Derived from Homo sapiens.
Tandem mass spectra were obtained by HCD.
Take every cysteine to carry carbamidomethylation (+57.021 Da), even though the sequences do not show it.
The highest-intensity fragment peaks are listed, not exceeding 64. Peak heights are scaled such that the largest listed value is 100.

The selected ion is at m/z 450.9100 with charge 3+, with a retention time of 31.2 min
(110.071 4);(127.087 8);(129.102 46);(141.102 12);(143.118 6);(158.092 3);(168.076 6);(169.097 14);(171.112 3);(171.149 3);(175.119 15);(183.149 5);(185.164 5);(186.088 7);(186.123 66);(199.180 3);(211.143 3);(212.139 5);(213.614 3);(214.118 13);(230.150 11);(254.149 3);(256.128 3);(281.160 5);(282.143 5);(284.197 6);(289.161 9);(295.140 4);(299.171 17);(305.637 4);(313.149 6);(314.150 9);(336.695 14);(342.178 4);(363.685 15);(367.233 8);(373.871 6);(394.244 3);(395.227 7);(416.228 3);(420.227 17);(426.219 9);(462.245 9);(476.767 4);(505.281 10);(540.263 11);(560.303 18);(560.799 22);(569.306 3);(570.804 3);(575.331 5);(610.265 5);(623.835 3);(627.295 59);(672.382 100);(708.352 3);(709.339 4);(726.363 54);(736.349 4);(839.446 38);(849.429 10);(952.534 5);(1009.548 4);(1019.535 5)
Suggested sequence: NVQGIIVSNHGGR
Estimated probability: 0.90
PTMs: none; Calculated monoisotopic mass: 1349.7164 Da; Bonds covered: 11 of 12; Source protein: 2-Hydroxyacid oxidase 2 (HAO2, Q9NYQ3); Protein positions: 237-249; Species: Homo sapiens; Precursor neutral mass: 1349.708 Da; Order taken from the database: N1-V2
Ions assigned:
(110.071 4) = Imm-H;(127.087 8) = n/a;(129.102 46) = n/a;(141.102 12) = n/a;(143.118 6) = int. GI-CO;(158.092 3) = y1-NH3;(168.076 6) = n/a;(169.097 14) = n/a;(171.112 3) = int. GI;(171.149 3) = n/a;(175.119 15) = y1;(183.149 5) = n/a;(185.164 5) = n/a;(186.088 7) = int. QG;(186.123 66) = a2;(199.180 3) = n/a;(211.143 3) = n/a;(212.139 5) = n/a;(213.614 3) = y4^2;(214.118 13) = b2;(230.150 11) = n/a;(254.149 3) = n/a;(256.128 3) = n/a;(281.160 5) = n/a;(282.143 5) = n/a;(284.197 6) = int. GII;(289.161 9) = y3;(295.140 4) = n/a;(299.171 17) = int. QGI;(305.637 4) = y6-NH3^2;(313.149 6) = n/a;(314.150 9) = y6^2;(336.695 14) = n/a;(342.178 4) = b3;(363.685 15) = y7^2;(367.233 8) = n/a;(373.871 6) = n/a;(394.244 3) = n/a;(395.227 7) = n/a;(416.228 3) = n/a;(420.227 17) = y8^2;(426.219 9) = y4;(462.245 9) = n/a;(476.767 4) = y9^2;(505.281 10) = y10^2;(540.263 11) = y5;(560.303 18) = b11^2;(560.799 22) = y11-NH3^2;(569.306 3) = y11^2;(570.804 3) = n/a;(575.331 5) = n/a;(610.265 5) = y6-NH3;(623.835 3) = n/a;(627.295 59) = y6;(672.382 100) = n/a;(708.352 3) = y7-H2O;(709.339 4) = y7-NH3;(726.363 54) = y7;(736.349 4) = n/a;(839.446 38) = y8;(849.429 10) = n/a;(952.534 5) = y9;(1009.548 4) = y10;(1019.535 5) = n/a